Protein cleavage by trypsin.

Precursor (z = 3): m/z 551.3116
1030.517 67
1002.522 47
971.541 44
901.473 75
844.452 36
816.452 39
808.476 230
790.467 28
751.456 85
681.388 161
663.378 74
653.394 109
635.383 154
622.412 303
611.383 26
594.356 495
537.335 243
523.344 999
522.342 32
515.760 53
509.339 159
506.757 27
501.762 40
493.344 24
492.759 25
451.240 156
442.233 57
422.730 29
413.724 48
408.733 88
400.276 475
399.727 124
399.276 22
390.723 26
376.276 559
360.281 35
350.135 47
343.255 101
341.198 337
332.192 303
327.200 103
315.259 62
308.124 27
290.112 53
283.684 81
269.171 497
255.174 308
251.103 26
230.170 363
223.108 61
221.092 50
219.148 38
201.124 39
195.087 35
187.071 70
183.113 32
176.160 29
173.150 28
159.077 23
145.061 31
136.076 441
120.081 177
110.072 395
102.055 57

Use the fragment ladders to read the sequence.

Precursor at m/z 551.3116 and 3+, hence neutral mass 1650.913 Da.

y series, read from the C-terminus, starting from water plus a proton (19.018):
y1 376.276: +357.258 = K(+229.16)
y2 523.344: +147.068 = F
y3 622.412: +99.068 = V
y4 751.456: +129.044 = E
y5 808.476: +57.020 = G
y6 971.541: +163.065 = Y
The gap from the last y ion to the whole peptide (MH+) is 680.38, which corresponds to an unresolved gap

b ladder as read from the N-terminus, with a proton (1.007) as the base:
b1 343.255: +342.248 = L/I with the terminal +229.16
b2 400.276: +57.021 = G
b3 537.335: +137.059 = H
b4 594.356: +57.021 = G
b5 681.388: +87.032 = S
b6 844.452: +163.064 = Y
b7 901.473: +57.021 = G
b8 1030.517: +129.044 = E
Taking water and the last b ion from MH+ leaves 603.39 = an unresolved gap

So the match is [TMT6plex]-LGHGSYGEVFK[TMT6plex], and its mass works out to 1650.914 Da. The mass differences alone cannot distinguish L from I.

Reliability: near certain, 99%
Fragment assignments: 376.276: y1, 523.344: y2, 622.412: y3, 751.456: y4, 808.476: y5, 971.541: y6, 343.255: b1, 400.276: b2, 537.335: b3, 269.171: b3++, 594.356: b4, 681.388: b5, 341.198: b5++, 844.452: b6, 422.730: b6++, 901.473: b7, 451.240: b7++, 1030.517: b8, 515.760: b8++, 790.467: y5-H2O, 663.378: b5-H2O, 332.192: b5-H2O++, 413.724: b6-H2O++, 442.233: b7-H2O++, 506.757: b8-H2O++, 315.259: a1, 509.339: a3, 653.394: a5, 816.452: a6, 1002.522: a8, 145.061: int. GS, 159.077: int. GE-CO, 187.071: int. GE, 195.087: int. GH, 221.092: int. YG, 223.108: int. SY-CO, 251.103: int. SY, 290.112: int. GSY-H2O, 308.124: int. GSY, 350.135: int. YGE, 102.055: E immonium, 110.072: H immonium, 120.081: F immonium, 136.076: Y immonium, 230.170: cleaved tag